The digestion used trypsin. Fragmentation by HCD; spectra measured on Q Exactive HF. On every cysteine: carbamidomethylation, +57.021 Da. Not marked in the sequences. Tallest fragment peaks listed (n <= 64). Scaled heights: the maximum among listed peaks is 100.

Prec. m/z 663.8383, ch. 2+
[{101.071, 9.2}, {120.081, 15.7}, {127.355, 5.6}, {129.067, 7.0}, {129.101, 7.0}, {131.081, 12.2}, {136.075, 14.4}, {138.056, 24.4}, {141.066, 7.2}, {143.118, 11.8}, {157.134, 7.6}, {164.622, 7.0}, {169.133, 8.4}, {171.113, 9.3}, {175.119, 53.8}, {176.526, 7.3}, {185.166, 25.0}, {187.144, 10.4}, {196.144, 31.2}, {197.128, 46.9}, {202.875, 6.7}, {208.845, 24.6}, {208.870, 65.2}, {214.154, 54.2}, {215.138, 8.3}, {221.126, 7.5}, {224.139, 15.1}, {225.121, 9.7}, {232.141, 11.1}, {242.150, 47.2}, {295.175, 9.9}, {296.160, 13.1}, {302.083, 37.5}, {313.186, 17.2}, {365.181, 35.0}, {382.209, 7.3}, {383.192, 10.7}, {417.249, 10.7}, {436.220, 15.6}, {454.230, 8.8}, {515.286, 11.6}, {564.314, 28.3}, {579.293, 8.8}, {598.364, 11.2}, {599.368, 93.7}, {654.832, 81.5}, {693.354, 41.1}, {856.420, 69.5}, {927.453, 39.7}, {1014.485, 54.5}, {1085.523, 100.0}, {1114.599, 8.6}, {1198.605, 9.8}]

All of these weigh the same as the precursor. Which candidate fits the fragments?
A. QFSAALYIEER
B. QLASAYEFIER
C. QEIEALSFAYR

B. In terms of matched b and y ions, the counts are 2 for A, 11 for B and 2 for C.

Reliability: 99%
Interpreted peaks:
m/z 101.071: a1
m/z 120.081: imm F
m/z 136.075: imm Y
m/z 175.119: y1
m/z 214.154: a2
m/z 224.139: b2-18
m/z 225.121: b2-17
m/z 242.150: b2
m/z 295.175: b3-18
m/z 296.160: b3-17
m/z 313.186: b3
m/z 382.209: b4-18
m/z 383.192: b4-17
m/z 417.249: y3
m/z 454.230: b5-17
m/z 564.314: y4
m/z 654.832: prec-18^2+
m/z 693.354: y5
m/z 856.420: y6
m/z 927.453: y7
m/z 1014.485: y8
m/z 1085.523: y9
m/z 1198.605: y10